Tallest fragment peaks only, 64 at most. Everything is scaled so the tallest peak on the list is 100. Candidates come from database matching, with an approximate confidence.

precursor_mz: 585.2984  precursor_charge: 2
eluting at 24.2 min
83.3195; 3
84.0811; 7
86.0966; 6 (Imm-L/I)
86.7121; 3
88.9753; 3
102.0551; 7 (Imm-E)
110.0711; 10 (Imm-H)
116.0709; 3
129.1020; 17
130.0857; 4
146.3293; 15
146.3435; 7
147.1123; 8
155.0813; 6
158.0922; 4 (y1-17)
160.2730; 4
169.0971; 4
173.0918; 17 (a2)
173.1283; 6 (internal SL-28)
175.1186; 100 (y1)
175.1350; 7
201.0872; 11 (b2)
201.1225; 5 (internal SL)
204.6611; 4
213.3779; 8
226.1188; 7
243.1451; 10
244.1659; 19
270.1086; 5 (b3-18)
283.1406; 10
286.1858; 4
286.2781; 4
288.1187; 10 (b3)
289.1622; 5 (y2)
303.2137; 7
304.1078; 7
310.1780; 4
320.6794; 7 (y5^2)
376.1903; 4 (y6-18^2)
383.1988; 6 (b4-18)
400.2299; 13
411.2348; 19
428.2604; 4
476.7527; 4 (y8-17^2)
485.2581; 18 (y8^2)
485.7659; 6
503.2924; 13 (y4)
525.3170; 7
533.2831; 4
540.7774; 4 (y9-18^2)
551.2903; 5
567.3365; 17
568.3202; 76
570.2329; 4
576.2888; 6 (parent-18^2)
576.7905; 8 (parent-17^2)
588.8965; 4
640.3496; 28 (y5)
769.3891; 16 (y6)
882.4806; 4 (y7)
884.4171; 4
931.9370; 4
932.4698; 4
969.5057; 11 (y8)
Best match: AESLEHTLNR, 0.99
Mods: none | Chemical formula: C48H80N16O18 | Backbone bonds with an ion: 7 of 9 | Observed mass: 1168.582 Da | Order taken from the database: A1-E2, T7-L8

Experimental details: The biological source of the sample is Maribacter sp. MAR_2009_72. Peptides were produced with trypsin as the protease. The peptide ions were fragmented by HCD; the mass spectrometer was Q Exactive HF.